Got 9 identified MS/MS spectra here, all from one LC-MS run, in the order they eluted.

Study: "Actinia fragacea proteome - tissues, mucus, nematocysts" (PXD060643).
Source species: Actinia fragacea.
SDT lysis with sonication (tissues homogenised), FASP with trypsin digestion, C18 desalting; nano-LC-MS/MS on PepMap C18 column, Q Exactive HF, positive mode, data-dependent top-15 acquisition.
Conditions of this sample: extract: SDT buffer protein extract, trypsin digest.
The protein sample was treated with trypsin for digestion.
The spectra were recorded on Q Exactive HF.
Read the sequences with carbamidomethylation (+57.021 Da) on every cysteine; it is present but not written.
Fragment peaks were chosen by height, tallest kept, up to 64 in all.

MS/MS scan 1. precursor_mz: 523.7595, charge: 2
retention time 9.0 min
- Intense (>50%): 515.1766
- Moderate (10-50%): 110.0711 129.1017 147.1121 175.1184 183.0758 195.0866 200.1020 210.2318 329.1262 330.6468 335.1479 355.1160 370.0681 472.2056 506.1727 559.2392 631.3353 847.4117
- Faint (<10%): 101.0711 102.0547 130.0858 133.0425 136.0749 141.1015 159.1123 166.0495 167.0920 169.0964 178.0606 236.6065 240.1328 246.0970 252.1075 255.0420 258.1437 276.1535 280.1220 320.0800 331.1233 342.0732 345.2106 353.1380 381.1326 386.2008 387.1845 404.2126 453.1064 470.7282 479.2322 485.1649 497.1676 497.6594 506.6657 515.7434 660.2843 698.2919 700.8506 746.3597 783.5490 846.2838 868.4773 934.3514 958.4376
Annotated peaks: 147.1121: y_1; 276.1535: y_2; 404.2126: y_3; 631.3353: y_5; 746.3597: y_6; 847.4117: y_7; 200.1020: b_2; 129.1017: y_1-H2O; 130.0858: y_1-NH3; 258.1437: y_2-H2O; 386.2008: y_3-H2O; 387.1845: y_3-NH3; 958.4376: y_8-NH3; 479.2322: y_8-H2O^2; 183.0758: b_2-NH3; 331.1233: internal TDN; 101.0711: imm. Q; 102.0547: imm. E
Assignment: AQTDNLQEK, 99%
Error: +0.4 ppm
Backbone bonds with an ion: 6 of 8
Protein match: HIV Tat-specific factor 1-like (LOC116301984, A0A6P8IJX9)
Order not fixed by the main ion series: A1-Q2, N5-L6

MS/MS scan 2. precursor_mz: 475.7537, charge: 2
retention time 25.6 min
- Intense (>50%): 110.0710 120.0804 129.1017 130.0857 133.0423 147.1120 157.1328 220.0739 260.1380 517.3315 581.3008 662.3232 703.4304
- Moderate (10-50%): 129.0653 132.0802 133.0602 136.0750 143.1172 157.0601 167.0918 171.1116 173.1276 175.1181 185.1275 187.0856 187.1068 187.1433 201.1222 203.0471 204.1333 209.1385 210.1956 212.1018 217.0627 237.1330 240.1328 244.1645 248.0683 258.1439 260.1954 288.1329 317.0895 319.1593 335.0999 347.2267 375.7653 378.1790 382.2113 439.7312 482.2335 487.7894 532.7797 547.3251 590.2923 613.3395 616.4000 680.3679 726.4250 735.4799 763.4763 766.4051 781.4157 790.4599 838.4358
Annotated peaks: 147.1120: y_1; 260.1954: y_2; 347.2267: y_3; 517.3315: y_5; 616.4000: y_6; 703.4304: y_7; 790.4599: y_8; 248.0683: b_2; 335.0999: b_3; 129.1017: y_1-H2O; 130.0857: y_1-NH3; 317.0895: b_3-H2O; 133.0423: a_1; 220.0739: a_2; 240.1328: internal GLS-H2O; 258.1439: internal GLS
Assignment: CSSVGLSIK, 99%
Error: +2.7 ppm
Backbone bonds with an ion: 7 of 8
Protein match: dCMP deaminase (LOC116286849, A0A6P8H1R2)
Order not fixed by the main ion series: G5-L6
Another precursor seems to contribute: LGTVVSGYR [z=2] - 171.1116: b_2; 175.1181: y_1; 482.2335: y_4; 581.3008: y_5; 680.3679: y_6; 781.4157: y_7; 838.4358: y_8

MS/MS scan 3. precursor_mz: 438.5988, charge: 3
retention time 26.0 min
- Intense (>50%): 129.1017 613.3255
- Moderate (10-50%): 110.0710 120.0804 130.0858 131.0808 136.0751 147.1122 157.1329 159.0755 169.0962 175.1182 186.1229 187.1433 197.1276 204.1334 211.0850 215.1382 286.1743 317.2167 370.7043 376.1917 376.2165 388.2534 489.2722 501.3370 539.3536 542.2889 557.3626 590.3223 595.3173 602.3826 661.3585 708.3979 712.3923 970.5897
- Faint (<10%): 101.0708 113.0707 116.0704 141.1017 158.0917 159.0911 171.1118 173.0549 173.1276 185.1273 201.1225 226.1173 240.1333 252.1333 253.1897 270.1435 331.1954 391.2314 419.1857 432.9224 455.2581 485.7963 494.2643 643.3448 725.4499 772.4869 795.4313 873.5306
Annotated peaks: 147.1122: y_1; 204.1334: y_2; 317.2167: y_3; 388.2534: y_4; 501.3370: y_5; 602.3826: y_6; 772.4869: y_8; 873.5306: y_9; 970.5897: y_10; 485.7963: y_10^2; 159.0755: b_2; 542.2889: b_6; 613.3255: b_7; 712.3923: b_8; 129.1017: y_1-H2O; 130.0858: y_1-NH3; 186.1229: y_2-H2O; 595.3173: b_7-H2O; 795.4313: b_9-H2O; 455.2581: b_10-NH3^2; 131.0808: a_2; 432.9224: precursor-NH3^3; 157.1329: internal LA-CO; 171.1118: internal AV; 173.1276: internal VT-CO; 185.1273: internal LA; 187.1433: internal TL-CO; 197.1276: internal TL-H2O; 201.1225: internal VT; 215.1382: internal TL; 252.1333: internal PTA-H2O; 270.1435: internal PTA; 286.1743: internal TLA
Assignment: ASGKPTAVTLAIGK, 99%
Error: +2.4 ppm
Backbone bonds with an ion: 11 of 13
Protein match: Betaine--homocysteine S-methyltransferase 1-like (LOC116295943, A0A6P8HTN5)
Order not fixed by the main ion series: A1-S2, G3-K4

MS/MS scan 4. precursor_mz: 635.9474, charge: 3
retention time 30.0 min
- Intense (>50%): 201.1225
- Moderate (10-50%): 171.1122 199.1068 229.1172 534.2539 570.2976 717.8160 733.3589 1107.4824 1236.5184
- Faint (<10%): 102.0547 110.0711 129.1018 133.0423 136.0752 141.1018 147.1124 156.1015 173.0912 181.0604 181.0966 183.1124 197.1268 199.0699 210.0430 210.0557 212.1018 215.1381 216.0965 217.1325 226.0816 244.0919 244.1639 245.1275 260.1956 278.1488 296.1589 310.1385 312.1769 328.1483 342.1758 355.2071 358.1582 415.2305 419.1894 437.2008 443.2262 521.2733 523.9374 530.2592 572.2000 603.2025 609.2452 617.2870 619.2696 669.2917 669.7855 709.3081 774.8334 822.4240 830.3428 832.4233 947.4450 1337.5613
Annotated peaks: 147.1124: y_1; 355.2071: y_3; 570.2976: y_5; 733.3589: y_6; 832.4233: y_7; 947.4450: y_8; 1107.4824: y_9; 1236.5184: y_10; 1337.5613: y_11; 669.2917: y_11^2; 717.8160: y_12^2; 774.8334: y_13^2; 229.1172: b_2; 358.1582: b_3; 129.1018: y_1-H2O; 709.3081: y_12-NH3^2; 830.3428: y_14-H2O^2; 201.1225: a_2; 171.1122: internal PT-CO; 181.0966: internal PT-H2O; 199.1068: internal PT; 212.1018: internal NP; 216.0965: internal SQ; 226.0816: internal EN-H2O; 244.0919: internal EN; 310.1385: internal PTE-H2O; 328.1483: internal PTE; 603.2025: internal PTECD; 102.0547: imm. E; 110.0711: imm. H; 133.0423: imm. C(cam); 136.0752: imm. Y
Assignment: DIENPTECDVYSQHAK, 99%
Error: -0.4 ppm
Backbone bonds with an ion: 12 of 15
Protein match: Actin-interacting protein 1 (LOC116298675, A0A6P8ICY5)
Order not fixed by the main ion series: D1-I2, S12-Q13, H14-A15

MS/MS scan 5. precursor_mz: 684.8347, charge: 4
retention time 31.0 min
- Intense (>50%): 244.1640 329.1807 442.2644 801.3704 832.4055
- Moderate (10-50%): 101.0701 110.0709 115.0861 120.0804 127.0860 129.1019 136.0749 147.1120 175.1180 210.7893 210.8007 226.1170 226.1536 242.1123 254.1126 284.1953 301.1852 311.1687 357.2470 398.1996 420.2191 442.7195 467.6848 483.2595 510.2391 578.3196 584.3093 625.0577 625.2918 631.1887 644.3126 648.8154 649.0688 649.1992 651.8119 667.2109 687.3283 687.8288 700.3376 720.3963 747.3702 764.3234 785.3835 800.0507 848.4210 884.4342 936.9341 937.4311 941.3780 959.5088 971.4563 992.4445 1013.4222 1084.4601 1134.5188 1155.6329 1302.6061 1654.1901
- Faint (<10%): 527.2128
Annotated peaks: 175.1180: y_1; 483.2595: y_5; 584.3093: y_6; 747.3702: y_7; 884.4342: y_8; 442.7195: y_8^2; 971.4563: y_9; 1134.5188: y_10; 1302.6061: y_12; 651.8119: y_12^2; 687.3283: y_13^2; 801.3704: y_15^2; 936.9341: y_18^2; 800.0507: y_23^3; 832.4055: y_24^3; 648.8154: y_25^4; 242.1123: b_3; 992.4445: y_19-NH3^2; 398.1996: internal PQTA; 101.0701: imm. Q; 110.0709: imm. H; 136.0749: imm. Y; 649.0688: y_25^4 M+1; 687.8288: y_13^2 M+1; 937.4311: y_18^2 M+1
Assignment: SGPPQTAPKPSSPMAPAYSHYTGGPPR, 99%
Error: -1.1 ppm
Backbone bonds with an ion: 14 of 26
Protein match: PDZ and LIM domain protein 5-like isoform X1 (LOC116308055, A0A6P8J2Q6)
Order not fixed by the main ion series: S1-G2, Q5-K9, P10-S12, P13-M14, P16-A17, G23-P26

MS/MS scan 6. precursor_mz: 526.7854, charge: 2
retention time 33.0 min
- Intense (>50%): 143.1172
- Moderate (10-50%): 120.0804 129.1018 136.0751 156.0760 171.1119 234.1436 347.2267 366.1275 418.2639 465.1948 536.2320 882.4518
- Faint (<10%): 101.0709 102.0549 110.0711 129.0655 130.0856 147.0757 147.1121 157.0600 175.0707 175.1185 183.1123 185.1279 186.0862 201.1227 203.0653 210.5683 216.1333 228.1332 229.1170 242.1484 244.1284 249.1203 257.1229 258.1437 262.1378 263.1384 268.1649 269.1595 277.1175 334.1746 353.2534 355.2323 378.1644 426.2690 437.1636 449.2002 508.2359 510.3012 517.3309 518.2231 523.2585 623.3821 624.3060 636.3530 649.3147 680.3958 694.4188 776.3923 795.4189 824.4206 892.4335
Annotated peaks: 147.1121: y_1; 234.1436: y_2; 347.2267: y_3; 418.2639: y_4; 517.3309: y_5; 680.3958: y_6; 795.4189: y_7; 882.4518: y_8; 171.1119: b_2; 258.1437: b_3; 536.2320: b_5; 129.1018: y_1-H2O; 130.0856: y_1-NH3; 216.1333: y_2-H2O; 518.2231: b_5-H2O; 143.1172: a_2; 508.2359: a_5; 175.0707: internal SD-CO; 183.1123: internal IS-H2O; 185.1279: internal AI; 201.1227: internal IS; 203.0653: internal SD; 263.1384: internal YV; 334.1746: internal YVA; 366.1275: internal SDY; 378.1644: internal DYV; 449.2002: internal DYVA; 465.1948: internal VSDY; 136.0751: imm. Y
Assignment: AVSDYVAISK, 99%
Error: +1.2 ppm
Backbone bonds with an ion: 8 of 9
Protein match: Uncharacterized protein LOC116303960 (LOC116303960, A0A6P8IT64)
Order not fixed by the main ion series: A1-V2

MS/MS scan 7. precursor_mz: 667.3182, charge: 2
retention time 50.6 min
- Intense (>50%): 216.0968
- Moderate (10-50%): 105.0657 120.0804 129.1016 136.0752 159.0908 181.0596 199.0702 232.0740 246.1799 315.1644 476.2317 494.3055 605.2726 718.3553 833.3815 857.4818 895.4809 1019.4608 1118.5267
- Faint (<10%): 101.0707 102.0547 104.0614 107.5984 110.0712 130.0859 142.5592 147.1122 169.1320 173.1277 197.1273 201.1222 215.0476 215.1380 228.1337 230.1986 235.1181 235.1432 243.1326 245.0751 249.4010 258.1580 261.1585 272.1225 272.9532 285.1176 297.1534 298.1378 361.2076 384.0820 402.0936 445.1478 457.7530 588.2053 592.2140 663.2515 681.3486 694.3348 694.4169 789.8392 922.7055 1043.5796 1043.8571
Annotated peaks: 147.1122: y_1; 246.1799: y_2; 361.2076: y_3; 476.2317: y_4; 605.2726: y_5; 718.3553: y_6; 833.3815: y_7; 1019.4608: y_8; 1118.5267: y_9; 216.0968: b_2; 315.1644: b_3; 129.1016: y_1-H2O; 130.0859: y_1-NH3; 199.0702: b_2-NH3; 297.1534: b_3-H2O; 298.1378: b_3-NH3; 215.1380: internal LE-CO; 228.1337: internal QV; 243.1326: internal LE; 245.0751: internal ED; 101.0707: imm. Q; 102.0547: imm. E; 159.0908: imm. W
Assignment: SQVWDLEDDVK, 99%
Error: +1.6 ppm
Backbone bonds with an ion: 9 of 10
Protein match: Major antigen-like (LOC116302483, A0A6P8IMP2)
Order not fixed by the main ion series: S1-Q2

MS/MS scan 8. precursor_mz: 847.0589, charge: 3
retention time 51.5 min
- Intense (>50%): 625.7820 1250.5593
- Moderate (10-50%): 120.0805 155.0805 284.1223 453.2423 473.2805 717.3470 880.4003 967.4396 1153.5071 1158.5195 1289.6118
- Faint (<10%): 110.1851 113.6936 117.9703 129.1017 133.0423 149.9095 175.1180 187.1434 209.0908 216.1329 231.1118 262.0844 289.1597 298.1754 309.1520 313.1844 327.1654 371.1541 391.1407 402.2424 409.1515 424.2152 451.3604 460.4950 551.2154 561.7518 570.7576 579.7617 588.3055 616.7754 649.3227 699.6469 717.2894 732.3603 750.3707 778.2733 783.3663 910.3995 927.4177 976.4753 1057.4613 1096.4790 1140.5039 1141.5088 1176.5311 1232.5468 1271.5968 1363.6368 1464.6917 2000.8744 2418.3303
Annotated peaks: 175.1180: y_1; 289.1597: y_2; 402.2424: y_3; 473.2805: y_4; 588.3055: y_5; 717.3470: y_6; 880.4003: y_7; 967.4396: y_8; 1096.4790: y_9; 1153.5071: y_10; 1250.5593: y_11; 625.7820: y_11^2; 1363.6368: y_12; 1464.6917: y_13; 2000.8744: y_17; 1176.5311: b_10; 1289.6118: b_11; 1232.5468: y_11-H2O; 616.7754: y_11-H2O^2; 209.0908: b_2-H2O; 424.2152: b_4-H2O; 649.3227: b_6-H2O; 750.3707: b_7-H2O; 910.3995: b_8-H2O; 1057.4613: b_9-H2O; 1158.5195: b_10-H2O; 579.7617: b_10-H2O^2; 1271.5968: b_11-H2O; 155.0805: internal PG; 216.1329: internal SK; 262.0844: internal TC; 284.1223: internal PGE; 309.1520: internal PQT-H2O; 313.1844: internal PSK; 327.1654: internal PQT; 371.1541: internal PGES; 391.1407: internal TCF-H2O; 409.1515: internal TCF; 120.0805: imm. F; 133.0423: imm. C(cam)
Assignment: EPSKPQTCFTLPGESYEDALNR, 90%
Error: -5.8 ppm
Backbone bonds with an ion: 14 of 21
Protein match: Mucin-5AC-like (LOC116293413, A0A6P8HLS4)
Order not fixed by the main ion series: E1-P5, Q6-F9

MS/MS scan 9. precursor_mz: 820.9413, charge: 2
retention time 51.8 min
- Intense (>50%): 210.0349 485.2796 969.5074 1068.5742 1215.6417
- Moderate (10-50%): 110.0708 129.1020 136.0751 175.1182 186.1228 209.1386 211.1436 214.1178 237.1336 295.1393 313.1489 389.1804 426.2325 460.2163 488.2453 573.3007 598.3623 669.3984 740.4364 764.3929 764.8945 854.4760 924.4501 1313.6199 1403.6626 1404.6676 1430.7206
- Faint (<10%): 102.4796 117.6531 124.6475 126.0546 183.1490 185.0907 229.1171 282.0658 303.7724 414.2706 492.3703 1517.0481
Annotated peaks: 175.1182: y_1; 485.2796: y_5; 598.3623: y_6; 669.3984: y_7; 740.4364: y_8; 854.4760: y_9; 969.5074: y_10; 1068.5742: y_11; 1215.6417: y_12; 1430.7206: y_14; 764.3929: y_15^2; 211.1436: b_2; 426.2325: b_4; 573.3007: b_5; 183.1490: a_2; 185.0907: internal PS; 214.1178: internal GGV; 295.1393: internal PSQ-H2O; 313.1489: internal PSQ; 460.2163: internal PSQF; 764.8945: y_15^2 M+1
Assignment: LPSQFVDNAALPGGVR, 99%
Error: -0.1 ppm
Backbone bonds with an ion: 11 of 15
Protein match: Uncharacterized protein LOC116301420 (LOC116301420, A0A6P8IHN5)
Order not fixed by the main ion series: S3-Q4, P12-V15